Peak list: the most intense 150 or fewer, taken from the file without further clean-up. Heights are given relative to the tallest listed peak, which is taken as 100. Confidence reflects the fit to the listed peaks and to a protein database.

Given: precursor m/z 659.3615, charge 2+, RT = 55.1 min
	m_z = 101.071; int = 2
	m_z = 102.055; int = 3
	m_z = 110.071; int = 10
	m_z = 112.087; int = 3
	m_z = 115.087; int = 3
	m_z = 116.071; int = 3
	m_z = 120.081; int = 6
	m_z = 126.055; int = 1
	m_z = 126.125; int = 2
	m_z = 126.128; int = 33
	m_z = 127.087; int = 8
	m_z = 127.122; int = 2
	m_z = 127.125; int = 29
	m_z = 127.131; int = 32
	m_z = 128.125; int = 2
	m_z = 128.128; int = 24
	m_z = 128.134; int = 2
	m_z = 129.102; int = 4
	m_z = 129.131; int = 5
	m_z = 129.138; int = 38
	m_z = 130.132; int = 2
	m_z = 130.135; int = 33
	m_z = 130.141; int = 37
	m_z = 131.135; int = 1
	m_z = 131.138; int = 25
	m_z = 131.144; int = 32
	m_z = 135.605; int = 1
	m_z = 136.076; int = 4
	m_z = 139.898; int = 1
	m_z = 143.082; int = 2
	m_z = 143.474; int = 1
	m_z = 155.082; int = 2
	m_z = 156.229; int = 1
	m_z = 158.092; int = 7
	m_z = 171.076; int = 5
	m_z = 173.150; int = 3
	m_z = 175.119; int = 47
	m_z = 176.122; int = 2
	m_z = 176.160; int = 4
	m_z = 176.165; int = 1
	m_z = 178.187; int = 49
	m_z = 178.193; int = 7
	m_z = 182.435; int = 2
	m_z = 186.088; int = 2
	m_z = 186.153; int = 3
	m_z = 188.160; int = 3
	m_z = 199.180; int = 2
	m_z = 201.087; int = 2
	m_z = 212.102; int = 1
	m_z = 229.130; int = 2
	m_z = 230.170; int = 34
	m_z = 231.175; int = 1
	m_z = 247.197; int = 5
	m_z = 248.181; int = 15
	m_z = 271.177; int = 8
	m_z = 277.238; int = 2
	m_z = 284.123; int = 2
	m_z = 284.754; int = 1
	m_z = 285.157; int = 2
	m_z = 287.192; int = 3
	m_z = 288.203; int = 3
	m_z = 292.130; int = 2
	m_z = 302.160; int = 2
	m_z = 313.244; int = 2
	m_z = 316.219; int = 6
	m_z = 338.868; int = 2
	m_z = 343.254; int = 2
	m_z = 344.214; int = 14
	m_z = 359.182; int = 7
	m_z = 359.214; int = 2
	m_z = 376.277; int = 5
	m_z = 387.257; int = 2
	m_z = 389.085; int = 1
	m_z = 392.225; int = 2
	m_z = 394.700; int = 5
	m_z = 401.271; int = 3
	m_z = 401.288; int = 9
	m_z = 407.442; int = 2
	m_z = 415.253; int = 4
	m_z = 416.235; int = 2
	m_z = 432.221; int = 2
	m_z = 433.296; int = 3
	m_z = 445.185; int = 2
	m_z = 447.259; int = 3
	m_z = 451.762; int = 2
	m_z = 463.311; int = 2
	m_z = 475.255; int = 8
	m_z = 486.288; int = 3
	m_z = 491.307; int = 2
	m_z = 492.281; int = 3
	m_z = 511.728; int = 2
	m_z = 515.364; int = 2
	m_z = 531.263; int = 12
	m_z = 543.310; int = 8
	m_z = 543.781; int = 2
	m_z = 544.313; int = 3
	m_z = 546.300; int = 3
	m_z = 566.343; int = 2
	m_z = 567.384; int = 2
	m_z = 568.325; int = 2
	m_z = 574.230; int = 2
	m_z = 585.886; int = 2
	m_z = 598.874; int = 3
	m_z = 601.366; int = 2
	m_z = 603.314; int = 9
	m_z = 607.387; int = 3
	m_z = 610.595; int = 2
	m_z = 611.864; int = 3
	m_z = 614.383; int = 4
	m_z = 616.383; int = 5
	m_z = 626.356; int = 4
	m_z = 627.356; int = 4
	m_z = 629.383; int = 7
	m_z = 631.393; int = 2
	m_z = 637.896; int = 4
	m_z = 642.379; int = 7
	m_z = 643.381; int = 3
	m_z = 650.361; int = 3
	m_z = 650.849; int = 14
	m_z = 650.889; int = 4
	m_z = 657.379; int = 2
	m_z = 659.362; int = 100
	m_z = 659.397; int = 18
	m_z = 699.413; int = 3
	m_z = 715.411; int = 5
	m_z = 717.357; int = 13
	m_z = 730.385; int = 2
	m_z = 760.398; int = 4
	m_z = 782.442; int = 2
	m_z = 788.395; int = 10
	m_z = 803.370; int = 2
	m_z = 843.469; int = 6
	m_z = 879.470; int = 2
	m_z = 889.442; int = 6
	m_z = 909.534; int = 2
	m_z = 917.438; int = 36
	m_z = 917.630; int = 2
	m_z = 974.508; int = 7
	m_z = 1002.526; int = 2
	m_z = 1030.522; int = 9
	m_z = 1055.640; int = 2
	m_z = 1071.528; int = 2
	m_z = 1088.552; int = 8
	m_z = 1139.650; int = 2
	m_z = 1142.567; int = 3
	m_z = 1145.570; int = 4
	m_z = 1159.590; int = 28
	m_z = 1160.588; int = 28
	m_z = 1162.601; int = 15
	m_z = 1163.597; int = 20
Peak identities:
m/z 659.36: precursor 2+
m/z 175.12: y1
m/z 129.14: reporter
m/z 130.14: reporter
m/z 917.44: b6
m/z 230.17: intact tag
m/z 130.14: reporter
m/z 126.13: reporter
m/z 131.14: reporter
m/z 127.13: reporter
m/z 127.13: reporter
m/z 131.14: reporter
m/z 128.13: reporter
m/z 650.85: precursor-NH3 2+
m/z 344.21: b1
m/z 717.36: b4
m/z 788.40: b5
m/z 401.29: y3
m/z 1030.52: b7
m/z 603.31: b3
m/z 475.26: b2
m/z 271.18: y2-NH3
m/z 158.09: y1-NH3
m/z 974.51: y8
m/z 843.47: y7
m/z 889.44: a6
m/z 316.22: a1
m/z 715.41: y6
m/z 129.13: reporter
m/z 760.40: a5
m/z 112.09: immonium R-NH3
m/z 288.20: y2
m/z 102.06: immonium E
m/z 447.26: a2
m/z 650.36: precursor-H2O 2+
m/z 601.37: y5
m/z 127.12: reporter
m/z 130.13: reporter
m/z 126.13: reporter
m/z 128.13: reporter
m/z 445.19: MQNA internal
m/z 176.12: y1 iso1
m/z 1002.53: a7
m/z 101.07: immonium Q
m/z 128.13: reporter
m/z 231.18: intact tag iso1
m/z 131.14: reporter
Best hit: (+229.16)-NMQNAEIIR
Match probability: 0.99
Calculated monoisotopic mass: 1316.7074 Da
Backbone bonds with an ion: 8 of 8
Measured neutral mass: 1316.708 Da

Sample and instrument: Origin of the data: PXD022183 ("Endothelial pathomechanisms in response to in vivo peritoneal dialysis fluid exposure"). The biological material was derived from Homo sapiens. Digestion: trypsin. MS2 spectra: HCD, acquired on Q Exactive.